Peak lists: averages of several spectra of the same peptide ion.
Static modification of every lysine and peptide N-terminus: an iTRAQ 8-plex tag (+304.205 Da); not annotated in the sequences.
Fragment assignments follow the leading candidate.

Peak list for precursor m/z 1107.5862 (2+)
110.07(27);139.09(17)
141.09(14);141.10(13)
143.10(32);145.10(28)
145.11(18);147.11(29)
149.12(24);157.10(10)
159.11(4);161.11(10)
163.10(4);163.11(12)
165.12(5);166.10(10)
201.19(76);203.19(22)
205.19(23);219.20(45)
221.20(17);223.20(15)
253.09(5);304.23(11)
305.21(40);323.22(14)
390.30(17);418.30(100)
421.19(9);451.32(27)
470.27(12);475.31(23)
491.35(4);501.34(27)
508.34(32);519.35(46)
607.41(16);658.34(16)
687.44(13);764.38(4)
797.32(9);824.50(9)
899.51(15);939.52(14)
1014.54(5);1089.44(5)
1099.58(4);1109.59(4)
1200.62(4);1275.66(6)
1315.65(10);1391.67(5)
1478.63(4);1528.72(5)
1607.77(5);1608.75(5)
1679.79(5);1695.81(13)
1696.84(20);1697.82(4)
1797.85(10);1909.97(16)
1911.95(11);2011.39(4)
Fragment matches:
b1: 418.30
b2: 519.35
intact tag: 305.21
y2: 508.34
y1: 451.32
Imm-H: 110.07
b2-H2O: 501.34
y12 M+1: 1696.84
a1: 390.30
y3: 607.41
b9^2+: 658.34
y5: 899.51
b6: 939.52
b4: 687.44
y12: 1695.81
b9: 1315.65
b5: 824.50
internal PAHD: 421.19
y8: 1275.66
y6: 1014.54
b11: 1607.77
b11 M+1: 1608.75
y12 M+2: 1697.82
y10^2+: 764.38
b8: 1200.62
a2: 491.35
Possible peptides:
- ITPAHDFNDYEVGK: 0.99
Chemical formula: C86[13C]14H152N24[15N]2O30 | Calculated mass: 2213.1578 Da | Bond coverage: 10 of 13 | Protein: Valine--tRNA ligase (valS, P07118) | Location: 278-291 | Species: Escherichia coli | Order not fixed by the main ion series: P3-A4, F7-N8, Y10-E11

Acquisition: The sample was prepared from Escherichia coli. Method used for fragmentation: HCD.